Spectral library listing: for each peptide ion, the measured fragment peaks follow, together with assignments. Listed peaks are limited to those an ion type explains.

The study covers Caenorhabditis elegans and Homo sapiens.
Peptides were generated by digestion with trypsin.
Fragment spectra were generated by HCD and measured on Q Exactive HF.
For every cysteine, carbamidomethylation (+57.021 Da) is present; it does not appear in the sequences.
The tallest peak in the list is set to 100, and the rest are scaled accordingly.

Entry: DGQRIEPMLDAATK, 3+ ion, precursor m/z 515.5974
129.102:92 y1-H2O,
130.087:60 y1-NH3,
147.113:100 y1,
187.108:14 y4-NH3++,
248.160:28 y2,
390.236:25 y4,
457.213:38 b4,
505.265:28 y5,
570.304:17 b5,
618.347:30 y6,
699.343:42 b6,
846.441:19 y8
Estimated confidence: almost certain, 99%

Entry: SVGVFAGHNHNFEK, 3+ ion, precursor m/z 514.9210
110.072:13 imm H,
120.081:40 imm F,
129.066:4 int(AG),
129.103:37 y1-H2O,
130.087:17 y1-NH3,
147.113:25 y1,
157.097:11 int(VG),
159.113:100 a2,
169.098:7 b2-H2O,
187.108:19 b2,
226.118:4 b3-H2O,
244.130:10 b3,
252.107:4 int(HN),
258.144:6 y2-H2O,
276.156:4 y2,
304.166:8 int(GVF),
463.215:7 y7++,
491.726:5 y8++,
527.250:7 y9++,
537.264:4 y4,
600.782:7 y10++,
674.324:4 y5,
678.830:8 y12++,
788.369:6 y6,
925.412:4 y7,
982.449:6 y8,
1053.473:4 y9
Estimated confidence: almost certain, 99%

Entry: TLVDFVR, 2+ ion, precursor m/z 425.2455
72.082:19 imm V,
74.061:7 a1,
86.097:44 imm L/I,
88.040:2 imm D,
112.087:2 imm R-NH3,
120.081:17 imm F,
158.093:4 y1-NH3,
175.119:23 y1,
185.165:5 int(LV-CO),
187.144:100 a2,
197.129:2 b2-H2O,
213.161:2 int(LV),
215.139:19 b2,
219.149:4 int(FV-CO),
247.145:2 int(FV),
257.162:5 y2-NH3,
263.103:3 int(DF),
362.171:5 int(VDF),
421.256:22 y3,
519.260:2 y4-NH3,
536.284:16 y4,
635.353:38 y5,
748.442:3 y6
Estimated confidence: almost certain, 99%

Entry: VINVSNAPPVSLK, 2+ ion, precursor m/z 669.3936
129.103:80 y1-H2O,
130.087:52 y1-NH3,
147.113:87 y1,
185.165:90 a2,
213.160:53 b2,
260.197:27 y2,
273.121:12 int(SNA),
283.141:13 int(NAP),
294.182:16 int(PPV),
301.152:16 int(NVS),
327.203:69 b3,
347.231:16 y3,
640.406:100 y6,
711.444:23 y7,
825.482:14 y8,
912.519:56 y9,
1125.639:17 y11
Estimated confidence: almost certain, 99%

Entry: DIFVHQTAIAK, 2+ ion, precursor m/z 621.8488
86.097:55 imm L/I,
101.071:6 imm Q,
110.072:32 imm H,
120.081:65 imm F,
129.103:48 y1-H2O,
130.087:32 y1-NH3,
147.113:52 y1,
157.134:8 int(AI-CO),
185.129:10 int(AI),
200.140:10 y2-H2O,
201.124:100 a2,
218.150:44 y2,
229.119:69 b2,
230.116:7 int(QT),
237.134:6 int(VH),
266.124:16 int(HQ),
331.232:8 y3,
376.187:34 b3,
384.202:6 int(FVH),
384.722:40 y7++,
434.259:8 y8++,
438.209:10 int(HQTA),
503.321:15 y5,
507.790:15 y9++,
612.312:10 b5,
614.355:7 y6-NH3,
631.378:17 y6,
740.377:8 b6,
768.438:34 y7,
841.418:7 b7,
867.508:13 y8,
894.442:8 b8-H2O,
912.459:17 b8,
1014.584:8 y9,
1025.543:5 b9
Estimated confidence: almost certain, 99%